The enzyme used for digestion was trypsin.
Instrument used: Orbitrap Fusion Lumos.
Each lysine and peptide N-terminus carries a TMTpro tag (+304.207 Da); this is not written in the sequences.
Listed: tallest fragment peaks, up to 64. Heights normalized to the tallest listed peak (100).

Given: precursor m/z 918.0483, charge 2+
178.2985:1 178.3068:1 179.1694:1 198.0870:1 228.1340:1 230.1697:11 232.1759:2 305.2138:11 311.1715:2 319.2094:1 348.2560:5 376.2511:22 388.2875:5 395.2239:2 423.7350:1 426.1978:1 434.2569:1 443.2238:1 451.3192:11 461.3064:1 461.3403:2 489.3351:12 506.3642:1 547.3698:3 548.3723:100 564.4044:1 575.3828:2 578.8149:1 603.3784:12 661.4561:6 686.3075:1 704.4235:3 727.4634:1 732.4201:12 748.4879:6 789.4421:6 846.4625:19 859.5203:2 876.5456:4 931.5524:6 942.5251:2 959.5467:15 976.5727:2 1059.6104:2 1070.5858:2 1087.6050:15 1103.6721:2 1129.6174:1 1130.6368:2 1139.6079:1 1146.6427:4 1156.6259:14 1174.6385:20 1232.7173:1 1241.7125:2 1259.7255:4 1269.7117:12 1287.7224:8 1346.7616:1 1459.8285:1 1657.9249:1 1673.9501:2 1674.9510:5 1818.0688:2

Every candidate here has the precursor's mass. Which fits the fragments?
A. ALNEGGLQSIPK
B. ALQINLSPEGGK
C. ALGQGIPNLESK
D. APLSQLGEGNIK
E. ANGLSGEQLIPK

Option A: ALNEGGLQSIPK. The matched b and y ions number 18 for A, 5 for B, 5 for C, 4 for D and 7 for E.

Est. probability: 0.99
Annotation: 228.1340 internal LN, 305.2138 cleaved tag, 348.2560 a(1), 376.2511 b(1), 451.3192 y(1), 461.3403 a(2), 489.3351 b(2), 548.3723 y(2), 575.3828 a(3), 603.3784 b(3), 661.4561 y(3), 704.4235 a(4), 732.4201 b(4), 748.4879 y(4), 789.4421 b(5), 846.4625 b(6), 859.5203 y(5)-NH3, 876.5456 y(5), 931.5524 a(7), 942.5251 b(7)-NH3, 959.5467 b(7), 1059.6104 a(8), 1070.5858 b(8)-NH3, 1087.6050 b(8), 1103.6721 y(8), 1146.6427 a(9), 1156.6259 b(9)-H2O, 1174.6385 b(9), 1232.7173 y(9), 1259.7255 a(10), 1269.7117 b(10)-H2O, 1287.7224 b(10), 1346.7616 y(10)